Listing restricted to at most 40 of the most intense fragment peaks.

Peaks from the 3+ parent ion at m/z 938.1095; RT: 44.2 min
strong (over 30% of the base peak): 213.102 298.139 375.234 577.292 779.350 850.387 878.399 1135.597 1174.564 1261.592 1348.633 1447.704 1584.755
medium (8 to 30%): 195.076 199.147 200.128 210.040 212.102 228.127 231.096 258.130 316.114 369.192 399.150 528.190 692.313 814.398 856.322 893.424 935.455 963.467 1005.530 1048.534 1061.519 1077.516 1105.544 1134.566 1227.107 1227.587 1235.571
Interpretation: ETEGEEQAQLLHVSSPNLASDSDLSR, probability 99%
Mods: none
Chemical formula: C115H186N34O48
Precursor error: -3.3 ppm
Intensity explained: 59%
Protein match: Potassium voltage-gated channel subfamily A member 1 (Kcna1, P16388)
Observed mass: 2811.307 Da
Residues whose order the peaks leave open: E1-T2, G4-Q7, A8-L11, S22-D23, L24-R26
Peak labels: y3 375.234, y5 577.292, y6 692.313, y7 779.350, y8 850.387, y9 963.467, y10 1077.516, y11 1174.564, y12 1261.592, y13 1348.633, y14 1447.704, y15 1584.755, y19(2+) 1005.530, y23(2+) 1227.107, b2 231.096, b4-H2O 399.150, b5-H2O 528.190, b8-H2O 856.322, internal PN 212.102, internal EGE 316.114

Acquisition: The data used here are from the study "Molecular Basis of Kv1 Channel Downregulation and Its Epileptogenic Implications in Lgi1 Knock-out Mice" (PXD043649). Sample species: Mus musculus. The study asks why Kv1 potassium channels are downregulated in Lgi1 knock-out mice, a model of autosomal dominant lateral temporal lobe epilepsy. Kv1.2 complexes were immunoprecipitated from brains or hippocampi of wild type and Lgi1 knock-out juvenile mice in triplicate and analysed by mass spectrometry to compare the Kv1 interactome. The sample: extract: anti-Kv1.2 immunoprecipitate (CHAPS-solubilised). Enzyme: trypsin. MS/MS acquired on Q Exactive.